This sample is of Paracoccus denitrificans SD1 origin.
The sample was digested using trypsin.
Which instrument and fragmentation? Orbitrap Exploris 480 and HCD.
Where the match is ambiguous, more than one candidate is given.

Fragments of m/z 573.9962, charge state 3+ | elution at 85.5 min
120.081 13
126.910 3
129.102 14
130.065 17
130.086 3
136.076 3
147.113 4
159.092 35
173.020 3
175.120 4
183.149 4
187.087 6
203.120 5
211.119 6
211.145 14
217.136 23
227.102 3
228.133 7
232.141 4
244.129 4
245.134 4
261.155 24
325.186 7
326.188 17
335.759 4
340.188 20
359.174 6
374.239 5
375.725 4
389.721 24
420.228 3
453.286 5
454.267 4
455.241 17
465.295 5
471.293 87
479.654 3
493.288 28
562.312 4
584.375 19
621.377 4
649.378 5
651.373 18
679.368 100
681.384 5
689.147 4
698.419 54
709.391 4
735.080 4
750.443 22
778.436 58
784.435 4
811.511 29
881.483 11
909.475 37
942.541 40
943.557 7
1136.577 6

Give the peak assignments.
- 147.113: y1
- 261.155: y2
- 374.239: y3
- 471.293: y4
- 584.375: y5
- 698.419: y6
- 942.541: y8
- 493.288: b5
- 679.368: b6
- 340.188: b6^2
- 778.436: b7
- 389.721: b7^2
- 909.475: b8
- 455.241: b8^2
- 129.102: y1-18
- 130.086: y1-17
- 244.129: y2-17
- 454.267: y4-17
- 211.119: b2-17
- 465.295: a5
- 651.373: a6
- 750.443: a7
- 881.483: a8
- 183.149: internal LP-28
- 211.145: internal LP
- 217.136: internal MI-28
- 228.133: internal IN
- 245.134: internal MI
- 325.186: internal NLP
- 359.174: internal MIN
- 159.092: imm W

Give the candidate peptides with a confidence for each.
#1 ARPPAWVMINLPLNK: 99%

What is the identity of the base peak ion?
That peak, m/z 679.368, is b6: the first 6 residues (ARPPAW), charge 1+.

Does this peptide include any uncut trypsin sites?
No, none.

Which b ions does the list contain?
b5, b6, b7 and b8.